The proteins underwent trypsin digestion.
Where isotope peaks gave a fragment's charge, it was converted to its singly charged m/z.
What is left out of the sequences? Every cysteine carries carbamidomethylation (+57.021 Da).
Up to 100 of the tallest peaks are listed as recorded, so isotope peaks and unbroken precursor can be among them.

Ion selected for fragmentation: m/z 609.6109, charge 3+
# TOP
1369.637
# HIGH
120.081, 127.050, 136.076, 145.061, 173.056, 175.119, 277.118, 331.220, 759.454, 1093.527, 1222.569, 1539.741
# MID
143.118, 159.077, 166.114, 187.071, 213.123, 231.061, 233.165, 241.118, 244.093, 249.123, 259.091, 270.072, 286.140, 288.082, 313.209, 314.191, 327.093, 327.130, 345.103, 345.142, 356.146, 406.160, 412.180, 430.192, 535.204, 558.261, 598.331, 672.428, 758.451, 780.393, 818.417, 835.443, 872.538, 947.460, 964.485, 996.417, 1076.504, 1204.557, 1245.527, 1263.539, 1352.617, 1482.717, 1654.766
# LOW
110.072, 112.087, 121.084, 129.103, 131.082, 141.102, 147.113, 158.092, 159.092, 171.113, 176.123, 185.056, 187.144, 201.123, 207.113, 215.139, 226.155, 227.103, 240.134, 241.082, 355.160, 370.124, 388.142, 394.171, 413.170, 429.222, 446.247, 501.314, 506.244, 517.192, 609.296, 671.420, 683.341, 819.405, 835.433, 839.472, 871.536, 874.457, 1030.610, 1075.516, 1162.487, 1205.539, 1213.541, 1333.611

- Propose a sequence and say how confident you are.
  #1 GDDGIFEEEFIEDRR [high, 99%]

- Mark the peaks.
  175.12 (y1); 331.22 (y2); 166.11 (y2^2+); 446.25 (y3); 835.44 (y6); 964.49 (y7); 1093.53 (y8); 1222.57 (y9); 1369.64 (y10); 1482.72 (y11); 1539.74 (y12); 1654.77 (y13); 173.06 (b2); 288.08 (b3); 345.10 (b4); 158.09 (y1-17); 313.21 (y2-18); 314.19 (y2-17); 429.22 (y3-17); 558.26 (y4-17); 818.42 (y6-17); 947.46 (y7-17); 1075.52 (y8-18); 1076.50 (y8-17); 1204.56 (y9-18); 1205.54 (y9-17); 1352.62 (y10-17); 270.07 (b3-18); 327.09 (b4-18); 145.06 (a2); 143.12 (GI-28 internal); 171.11 (GI internal); 231.06 (DD internal); 241.08 (EE-18 internal); 249.12 (FE-28 internal); 259.09 (EE internal); 277.12 (FE internal); 286.14 (DGI internal); 406.16 (FEE internal); 535.20 (FEEE internal); 112.09 (imm(R-17)); 120.08 (imm(F)); 121.08 (imm(F) 13C); 176.12 (y1 13C)